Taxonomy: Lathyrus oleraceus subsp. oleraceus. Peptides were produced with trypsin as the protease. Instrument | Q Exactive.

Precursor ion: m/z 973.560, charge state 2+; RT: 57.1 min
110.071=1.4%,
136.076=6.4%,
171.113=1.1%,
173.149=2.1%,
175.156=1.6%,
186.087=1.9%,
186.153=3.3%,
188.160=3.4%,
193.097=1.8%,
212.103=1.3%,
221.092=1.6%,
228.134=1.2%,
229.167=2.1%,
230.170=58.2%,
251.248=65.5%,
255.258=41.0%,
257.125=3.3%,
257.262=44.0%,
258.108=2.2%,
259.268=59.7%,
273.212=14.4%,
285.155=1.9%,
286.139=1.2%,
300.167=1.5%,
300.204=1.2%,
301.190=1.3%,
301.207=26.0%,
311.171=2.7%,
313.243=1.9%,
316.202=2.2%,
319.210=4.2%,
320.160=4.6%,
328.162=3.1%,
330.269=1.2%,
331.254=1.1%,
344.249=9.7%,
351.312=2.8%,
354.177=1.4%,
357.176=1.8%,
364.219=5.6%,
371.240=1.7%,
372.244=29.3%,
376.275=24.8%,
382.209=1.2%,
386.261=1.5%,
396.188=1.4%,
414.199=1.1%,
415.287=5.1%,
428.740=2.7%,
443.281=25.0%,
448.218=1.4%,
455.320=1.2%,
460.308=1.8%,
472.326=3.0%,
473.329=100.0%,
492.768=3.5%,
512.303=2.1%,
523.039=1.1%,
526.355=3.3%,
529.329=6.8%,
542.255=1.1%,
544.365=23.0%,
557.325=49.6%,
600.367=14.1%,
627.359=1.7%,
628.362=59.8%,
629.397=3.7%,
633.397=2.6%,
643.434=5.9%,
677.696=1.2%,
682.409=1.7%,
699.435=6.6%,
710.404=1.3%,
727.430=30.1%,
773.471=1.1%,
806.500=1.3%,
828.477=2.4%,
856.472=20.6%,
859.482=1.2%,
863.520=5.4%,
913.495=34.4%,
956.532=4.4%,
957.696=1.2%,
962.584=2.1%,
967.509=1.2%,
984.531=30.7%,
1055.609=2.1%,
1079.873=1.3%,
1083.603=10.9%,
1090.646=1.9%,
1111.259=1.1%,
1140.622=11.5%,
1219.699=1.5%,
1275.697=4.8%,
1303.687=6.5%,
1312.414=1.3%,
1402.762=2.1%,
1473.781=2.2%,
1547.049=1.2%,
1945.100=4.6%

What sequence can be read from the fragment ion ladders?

With a charge of 2+, the precursor at m/z 973.560 amounts to 1945.105 Da as a neutral molecule.

y ladder as read from the C-terminus, with water plus a proton (19.018) as the base:
y1 376.275: +357.257 = K(+229.16)
y2 473.329: +97.054 = P
y3 544.365: +71.036 = A
y4 643.434: +99.069 = V
y5 806.500: +163.066 = Y
y6 863.520: +57.020 = G
y7 962.584: +99.064 = V
y(n) 1090.646: +128.062 = a gap that may be Q, or A + G (this step gives no order)
y(n) 1219.699: +129.053 = E
MH+ - last y ion: 726.41 = a gap of unknown composition

b series from the N-terminal end, starting value H+ (1.007):
b1 301.207: +300.200 = A with the terminal +229.16
b2 372.244: +71.037 = A
b3 443.281: +71.037 = A
b4 557.325: +114.044 = N
b5 628.362: +71.037 = A
b6 727.430: +99.068 = V
b7 856.472: +129.042 = E
b8 913.495: +57.023 = G
b9 984.531: +71.036 = A
b10 1083.603: +99.072 = V
b11 1140.622: +57.019 = G
b12 1303.687: +163.065 = Y
b13 1402.762: +99.075 = V
b14 1473.781: +71.019 = A
Final b -> MH+ less water: 454.32 = a gap that may be K(+229.16) + P (this step gives no order)

The peptide in the match is (tmt)-AAANAVEGAVGYVAPK(tmt), at 1945.104 Da by calculation.

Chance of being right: 0.99
Peak identities:
y1	376.275
y2	473.329
y3	544.365
y4	643.434
y5	806.500
y6	863.520
y7	962.584
y9	1090.646
y10	1219.699
b1	301.207
b2	372.244
b3	443.281
b4	557.325
b5	628.362
b6	727.430
b7	856.472
b8	913.495
b9	984.531
b10	1083.603
b11	1140.622
b12	1303.687
b13	1402.762
b14	1473.781
y2-H2O	455.320
y3-H2O	526.355
b6-NH3	710.404
b9-NH3	967.509
a1	273.212
a2	344.249
a3	415.287
a4	529.329
a5	600.367
a6	699.435
a7	828.477
a9	956.532
a10	1055.609
a12	1275.697
internal AV	171.113
internal AN	186.087
internal GY-CO	193.097
internal GY	221.092
internal GAV	228.134
internal AAN	257.125
internal EGA	258.108
internal NAV	285.155
internal VEG	286.139
internal VGY	320.160
internal AANA	328.162
internal AVEG	357.176
internal NAVE	414.199
imm Y	136.076
tag ion	230.170